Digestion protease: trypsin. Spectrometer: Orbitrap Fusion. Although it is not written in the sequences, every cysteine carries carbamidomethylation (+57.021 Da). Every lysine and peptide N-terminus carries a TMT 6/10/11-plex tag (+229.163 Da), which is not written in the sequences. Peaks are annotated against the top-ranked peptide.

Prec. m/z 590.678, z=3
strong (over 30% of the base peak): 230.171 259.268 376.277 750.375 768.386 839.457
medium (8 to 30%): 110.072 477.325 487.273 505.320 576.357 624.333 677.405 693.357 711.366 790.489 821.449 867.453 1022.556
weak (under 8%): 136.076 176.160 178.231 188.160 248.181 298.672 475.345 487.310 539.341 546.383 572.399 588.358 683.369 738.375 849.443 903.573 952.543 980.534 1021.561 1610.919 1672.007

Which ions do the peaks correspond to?
y1 +K	376.277
y2 +E	505.320
y3 +A	576.357
y4 +T	677.405
y5 +L	790.489
y6 +I	903.573
b3 +AAD	487.273
b4 +H	624.333
b5 +S	711.366
b6 +G	768.386
b7 +V	867.453
b8 +I	980.534
y2-H2O	487.310
b5-H2O	693.357
b6-H2O	750.375
b7-H2O	849.443
a5	683.369
a7	839.457
a8	952.543
Imm-H	110.072
cleaved tag	230.171

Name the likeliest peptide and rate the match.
{"AADHSGVILTAEK": "very strong, 99%"}